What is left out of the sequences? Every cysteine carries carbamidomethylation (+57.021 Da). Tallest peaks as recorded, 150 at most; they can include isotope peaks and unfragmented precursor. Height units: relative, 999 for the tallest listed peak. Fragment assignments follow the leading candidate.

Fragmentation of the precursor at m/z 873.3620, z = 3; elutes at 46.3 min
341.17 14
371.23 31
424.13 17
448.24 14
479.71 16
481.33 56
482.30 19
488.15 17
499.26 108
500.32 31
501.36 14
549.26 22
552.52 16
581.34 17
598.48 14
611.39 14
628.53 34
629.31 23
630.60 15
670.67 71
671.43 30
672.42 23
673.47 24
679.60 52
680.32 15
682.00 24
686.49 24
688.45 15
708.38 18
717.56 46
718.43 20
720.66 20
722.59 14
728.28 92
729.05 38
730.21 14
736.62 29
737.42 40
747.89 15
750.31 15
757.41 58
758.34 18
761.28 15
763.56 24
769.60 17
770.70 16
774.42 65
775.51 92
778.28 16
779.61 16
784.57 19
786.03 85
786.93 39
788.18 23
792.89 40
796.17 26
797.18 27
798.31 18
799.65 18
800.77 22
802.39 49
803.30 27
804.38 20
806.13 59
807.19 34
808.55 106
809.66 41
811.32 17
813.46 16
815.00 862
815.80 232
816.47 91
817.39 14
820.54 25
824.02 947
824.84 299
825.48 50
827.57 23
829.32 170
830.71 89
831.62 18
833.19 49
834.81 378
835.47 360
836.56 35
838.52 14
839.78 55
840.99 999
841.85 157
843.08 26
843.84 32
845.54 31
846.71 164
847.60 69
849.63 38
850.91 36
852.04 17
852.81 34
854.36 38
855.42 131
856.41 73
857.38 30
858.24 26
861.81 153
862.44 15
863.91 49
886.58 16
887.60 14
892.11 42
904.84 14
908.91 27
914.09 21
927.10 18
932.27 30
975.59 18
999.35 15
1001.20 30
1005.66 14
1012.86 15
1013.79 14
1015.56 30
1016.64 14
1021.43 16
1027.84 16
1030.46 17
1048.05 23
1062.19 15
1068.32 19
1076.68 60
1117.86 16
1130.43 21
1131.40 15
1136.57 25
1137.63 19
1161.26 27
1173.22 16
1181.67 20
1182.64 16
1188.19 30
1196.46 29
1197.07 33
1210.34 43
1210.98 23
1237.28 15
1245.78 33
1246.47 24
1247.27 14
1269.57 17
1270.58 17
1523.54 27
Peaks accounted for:
parent-H3PO4 3+: 840.99
b9: 835.47
y9-NH3: 829.32
y24 3+: 830.71
b9 M+1: 836.56
y13 2+: 682.00
y19 2+: 1048.05
y22 2+: 1181.67
Possible sequences: {"KAGPLGGSS[Phospho]YEEEEEEEGGGGGERK": 0.60, "KAGPLGGS[Phospho]SYEEEEEEEGGGGGERK": 0.25}
The peaks do not settle the modification site.
Source protein: Nectin-1 (Nectin1, Q9JKF6) | Position in protein: 426-450

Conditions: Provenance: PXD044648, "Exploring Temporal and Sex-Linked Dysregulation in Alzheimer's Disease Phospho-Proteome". Sample species: Mus musculus. Digested with trypsin. These are CID spectra acquired on LTQ Orbitrap Elite. MS2 resolution: low (0.5 m/z tolerance).